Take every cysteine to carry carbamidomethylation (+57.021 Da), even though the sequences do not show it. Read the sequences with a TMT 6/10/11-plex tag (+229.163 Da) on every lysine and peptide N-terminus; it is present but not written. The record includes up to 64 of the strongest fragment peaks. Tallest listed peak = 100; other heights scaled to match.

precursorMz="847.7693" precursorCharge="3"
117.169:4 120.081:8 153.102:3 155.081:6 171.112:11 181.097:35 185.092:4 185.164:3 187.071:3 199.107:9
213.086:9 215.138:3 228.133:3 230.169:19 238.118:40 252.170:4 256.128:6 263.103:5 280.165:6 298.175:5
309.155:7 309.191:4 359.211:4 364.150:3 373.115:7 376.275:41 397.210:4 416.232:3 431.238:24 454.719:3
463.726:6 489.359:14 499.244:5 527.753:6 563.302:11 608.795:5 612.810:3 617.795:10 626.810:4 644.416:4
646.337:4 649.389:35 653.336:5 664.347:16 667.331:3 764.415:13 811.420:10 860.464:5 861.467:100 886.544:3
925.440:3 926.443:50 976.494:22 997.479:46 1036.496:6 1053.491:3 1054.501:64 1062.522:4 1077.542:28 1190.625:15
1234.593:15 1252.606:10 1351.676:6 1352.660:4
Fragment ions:
- 376.275: y1 +K
- 489.359: y2 +L
- 649.389: y3 +C
- 764.415: y4 +D
- 861.467: y5 +P
- 431.238: y5 2+
- 976.494: y6 +D
- 1077.542: y7 +T
- 1190.625: y8 +I
- 359.211: b1 +E
- 416.232: b2 +G
- 563.302: b3 +F
- 664.347: b4 +T
- 811.420: b5 +F
- 926.443: b6 +D
- 997.479: b7 +A
- 1054.501: b8 +G
- 1252.606: b10 +PT
- 1351.676: b11 +V
- 646.337: b4-H2O
- 1036.496: b8-H2O
- 1234.593: b10-H2O
- 155.081: int(GP)
- 171.112: int(PT-CO)
- 181.097: int(PT-H2O)
- 185.092: int(DP-CO)
- 187.071: int(DA)
- 199.107: int(PT)
- 213.086: int(DP)
- 215.138: int(IT)
- 238.118: int(GPT-H2O)
- 256.128: int(GPT)
- 263.103: int(FD)
- 280.165: int(PTV-H2O)
- 298.175: int(PTV)
- 364.150: int(TFD)
- 373.115: int(PDC)
- 120.081: F immonium
- 230.169: tag ion
Proposed sequence: EGFTFDAGPTVITDPDCLK
Probability correct: 99%
Chemical formula: C108[13C]8H179N23[15N]2O36S; Theoretical neutral mass: 2540.2874 Da; Error: -0.5 ppm; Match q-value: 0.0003; Precursor neutral mass: 2540.286 Da; Order not fixed by the main ion series: P9-T10

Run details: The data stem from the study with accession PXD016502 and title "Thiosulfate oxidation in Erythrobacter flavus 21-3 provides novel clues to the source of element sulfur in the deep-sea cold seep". The sample material stems from Qipengyuania flava. The sample: strain: 21-3; genome: CP032228; material: cells; genotype: wild type; medium: 2216E marine broth in artificial seawater. The digesting enzyme was trypsin. MS/MS on Q Exactive Plus, fragmentation by HCD.